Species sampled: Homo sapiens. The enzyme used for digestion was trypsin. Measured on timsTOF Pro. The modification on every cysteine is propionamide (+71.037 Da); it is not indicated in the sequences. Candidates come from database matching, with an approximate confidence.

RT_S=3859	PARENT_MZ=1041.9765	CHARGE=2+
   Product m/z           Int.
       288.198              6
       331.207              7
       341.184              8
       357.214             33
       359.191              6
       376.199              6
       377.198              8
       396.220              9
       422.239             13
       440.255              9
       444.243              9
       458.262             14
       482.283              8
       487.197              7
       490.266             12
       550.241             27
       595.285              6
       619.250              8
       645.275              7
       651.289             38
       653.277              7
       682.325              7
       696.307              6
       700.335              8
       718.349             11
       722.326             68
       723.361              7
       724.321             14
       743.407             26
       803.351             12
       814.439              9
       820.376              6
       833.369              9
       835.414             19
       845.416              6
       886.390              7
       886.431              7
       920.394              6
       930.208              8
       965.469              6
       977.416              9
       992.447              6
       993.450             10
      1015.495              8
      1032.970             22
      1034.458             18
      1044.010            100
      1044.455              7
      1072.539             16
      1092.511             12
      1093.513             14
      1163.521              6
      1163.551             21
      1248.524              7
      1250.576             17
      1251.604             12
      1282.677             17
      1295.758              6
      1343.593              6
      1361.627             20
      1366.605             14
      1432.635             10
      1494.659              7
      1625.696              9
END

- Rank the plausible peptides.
  GTLSVMEDSAQEIATCNSR
Est. probability: 99%

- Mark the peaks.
  376.199 → y3
550.241 → y4
651.289 → y5
722.326 → y6
835.414 → y7
1092.511 → y9
1163.551 → y10
1250.576 → y11
1494.659 → y13
1625.696 → y14
359.191 → b4
458.262 → b5
718.349 → b7
833.369 → b8
920.394 → b9
1248.524 → b12
1361.627 → b13
1432.635 → b14
341.184 → b4-H2O
440.255 → b5-H2O
700.335 → b7-H2O
1343.593 → b13-H2O
1032.970 → precursor-H2O^2
1093.513 → y9 iso1

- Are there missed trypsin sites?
  Missed cleavages: none.

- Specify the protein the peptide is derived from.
  Basal cell adhesion molecule (BCAM, P50895), residues 157 to 175.